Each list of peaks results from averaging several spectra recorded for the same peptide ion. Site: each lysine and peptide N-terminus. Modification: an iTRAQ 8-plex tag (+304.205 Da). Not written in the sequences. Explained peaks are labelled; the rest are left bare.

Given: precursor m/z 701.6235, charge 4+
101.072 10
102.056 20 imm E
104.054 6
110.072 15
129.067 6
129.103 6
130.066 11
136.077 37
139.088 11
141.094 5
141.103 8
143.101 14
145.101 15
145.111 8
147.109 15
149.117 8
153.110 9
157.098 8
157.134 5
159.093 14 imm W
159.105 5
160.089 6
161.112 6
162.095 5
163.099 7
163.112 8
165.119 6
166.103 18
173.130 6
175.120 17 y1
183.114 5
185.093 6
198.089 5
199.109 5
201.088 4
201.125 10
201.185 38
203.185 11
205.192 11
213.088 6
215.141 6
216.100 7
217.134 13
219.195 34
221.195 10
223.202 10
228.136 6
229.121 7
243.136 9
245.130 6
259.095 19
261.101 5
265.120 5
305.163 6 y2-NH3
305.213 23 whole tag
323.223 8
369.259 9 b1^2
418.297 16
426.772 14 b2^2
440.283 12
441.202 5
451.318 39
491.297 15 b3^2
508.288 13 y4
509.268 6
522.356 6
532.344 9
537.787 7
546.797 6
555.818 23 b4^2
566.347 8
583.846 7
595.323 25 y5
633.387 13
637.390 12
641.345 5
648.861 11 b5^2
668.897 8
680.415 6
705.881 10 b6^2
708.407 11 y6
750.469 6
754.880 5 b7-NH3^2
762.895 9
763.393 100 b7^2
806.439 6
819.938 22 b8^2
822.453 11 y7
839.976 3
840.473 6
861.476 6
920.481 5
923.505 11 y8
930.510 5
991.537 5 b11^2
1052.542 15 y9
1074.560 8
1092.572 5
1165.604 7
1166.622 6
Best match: KDEEWNDIIETNLSSVFR, probability 99%
Modified residues: only the fixed ones; Formula: C110[13C]14H195N31[15N]2O40; Share of listed intensity explained: 34%; Bond coverage: 15 of 17; Protein: 3-oxoacyl-[acyl-carrier-protein] reductase FabG (fabG, P0AEK2); Location: 99-116; Protein's organism: Escherichia coli

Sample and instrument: Sample species: Escherichia coli. Fragmentation used: HCD.